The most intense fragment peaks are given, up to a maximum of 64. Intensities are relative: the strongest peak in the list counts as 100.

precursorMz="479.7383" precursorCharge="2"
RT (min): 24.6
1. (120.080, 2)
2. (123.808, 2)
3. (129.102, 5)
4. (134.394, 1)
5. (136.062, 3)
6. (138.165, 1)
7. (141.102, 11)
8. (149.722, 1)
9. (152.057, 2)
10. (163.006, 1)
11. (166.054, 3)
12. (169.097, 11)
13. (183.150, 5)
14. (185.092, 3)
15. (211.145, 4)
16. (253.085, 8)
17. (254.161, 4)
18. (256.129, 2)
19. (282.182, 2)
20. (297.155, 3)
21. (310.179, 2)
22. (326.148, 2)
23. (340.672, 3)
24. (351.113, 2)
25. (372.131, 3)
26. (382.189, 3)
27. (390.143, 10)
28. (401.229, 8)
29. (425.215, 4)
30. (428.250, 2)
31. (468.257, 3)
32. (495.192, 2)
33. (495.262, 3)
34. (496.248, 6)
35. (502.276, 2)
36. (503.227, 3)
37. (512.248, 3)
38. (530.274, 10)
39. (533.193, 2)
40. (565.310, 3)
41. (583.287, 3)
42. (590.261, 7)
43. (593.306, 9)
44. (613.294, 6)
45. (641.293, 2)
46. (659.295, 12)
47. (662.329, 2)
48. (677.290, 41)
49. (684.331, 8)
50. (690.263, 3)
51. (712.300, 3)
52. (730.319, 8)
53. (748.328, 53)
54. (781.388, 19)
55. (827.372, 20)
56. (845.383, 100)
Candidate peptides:
1. IPASSLHSM[+15.9949], probability 0.99
Chemical formula: C40H67N11O14S | Mass error: +3.2 ppm | Bonds covered: 8 of 8 | Protein match: E3 ubiquitin-protein ligase RFWD3 (RFWD3, Q6PCD5) | Residues: 112-120 | Measured neutral mass: 957.462 Da
Interpreted peaks: 141.102 -> PA-CO internal, 166.054 -> y1, 169.097 -> PA internal, 183.150 -> a2, 211.145 -> b2, 253.085 -> y2, 256.129 -> PAS internal, 282.182 -> b3, 326.148 -> y3-CH4SO, 372.131 -> y3-H2O, 390.143 -> y3, 425.215 -> SSLH internal, 503.227 -> y4, 590.261 -> y5, 593.306 -> PASSLH internal, 613.294 -> y6-CH4SO, 677.290 -> y6, 684.331 -> y7-CH4SO, 730.319 -> y7-H2O, 748.328 -> y7, 781.388 -> y8-CH4SO, 827.372 -> y8-H2O, 845.383 -> y8

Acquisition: organism=Homo sapiens. Recorded for this sample: strain: C1R.B*35:01; material: B-lymphoblastoid cells; genotype: transfected with HLA-B*35:01; treatment: uninfected; extract: HLA class I peptides immunopurified with W6/32 antibody; fraction: pool 2. Enzyme: none (no digestion step). MS used: Q Exactive.